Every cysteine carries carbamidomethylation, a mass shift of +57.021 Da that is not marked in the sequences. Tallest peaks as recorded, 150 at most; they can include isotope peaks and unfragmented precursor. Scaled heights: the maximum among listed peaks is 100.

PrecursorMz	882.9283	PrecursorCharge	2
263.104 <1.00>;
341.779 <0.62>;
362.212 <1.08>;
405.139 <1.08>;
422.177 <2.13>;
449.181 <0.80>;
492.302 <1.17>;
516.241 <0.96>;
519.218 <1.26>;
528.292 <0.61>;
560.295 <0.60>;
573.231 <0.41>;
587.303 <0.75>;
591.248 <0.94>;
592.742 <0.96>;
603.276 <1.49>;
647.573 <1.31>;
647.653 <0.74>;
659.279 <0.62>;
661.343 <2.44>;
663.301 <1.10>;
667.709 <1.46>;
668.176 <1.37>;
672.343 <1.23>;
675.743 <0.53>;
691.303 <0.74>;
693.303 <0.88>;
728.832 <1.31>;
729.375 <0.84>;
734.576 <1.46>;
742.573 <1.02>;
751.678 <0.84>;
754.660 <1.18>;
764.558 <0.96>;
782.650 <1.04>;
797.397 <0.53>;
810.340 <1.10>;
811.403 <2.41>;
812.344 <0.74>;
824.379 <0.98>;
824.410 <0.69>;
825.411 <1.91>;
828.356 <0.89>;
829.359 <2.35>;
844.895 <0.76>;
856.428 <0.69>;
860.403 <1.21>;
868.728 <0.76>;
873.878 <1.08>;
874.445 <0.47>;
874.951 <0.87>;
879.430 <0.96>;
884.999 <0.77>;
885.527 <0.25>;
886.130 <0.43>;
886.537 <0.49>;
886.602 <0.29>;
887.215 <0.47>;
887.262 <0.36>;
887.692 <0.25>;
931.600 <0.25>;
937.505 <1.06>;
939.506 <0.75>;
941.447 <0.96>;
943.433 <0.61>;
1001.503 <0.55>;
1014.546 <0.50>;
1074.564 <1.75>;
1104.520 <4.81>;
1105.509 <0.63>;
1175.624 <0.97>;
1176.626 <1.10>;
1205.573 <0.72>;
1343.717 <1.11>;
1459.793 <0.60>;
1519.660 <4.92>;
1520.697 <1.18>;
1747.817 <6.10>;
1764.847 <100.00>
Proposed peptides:
  GSYNPATHIYTAQDVK (90%)
Modified residues: none
Formula: C78H117N21O26
Calculated mass: 1763.8479 Da
Precursor error: -3.3 ppm
Explained intensity: 68%
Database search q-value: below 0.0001
From protein: Beta-hexosaminidase subunit alpha (HEXA, Q0V8R6)
Protein's organism: Bos taurus
Stretches of unproven order: G1-Y3, A6-T7, A12-D14, V15-K16
Labelled peaks: b(4)-NH3 at 405.139, b(5) at 519.218, y(5) at 560.295, b(6)-NH3 at 573.231, b(11)^2 at 603.276, y(6) at 661.343, y(12)^2 at 672.343, b(7) at 691.303, y(13)^2 at 729.375, b(8)-H2O at 810.340, y(7) at 824.410, b(8) at 828.356, y(8) at 937.505, b(9) at 941.447, y(9) at 1074.564, b(10) at 1104.520, b(11) at 1205.573, y(12) at 1343.717, b(14) at 1519.660, parent at 1764.847

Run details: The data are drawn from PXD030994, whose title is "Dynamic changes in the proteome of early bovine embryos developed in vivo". Sampled organism(s): Bos taurus. Conditions of this sample: strain: Holstein (donor dams); material: pooled embryos; setting: developed in vivo; time: blastocyst. Proteins were proteolysed with trypsin. Mass spectrometer: timsTOF Pro.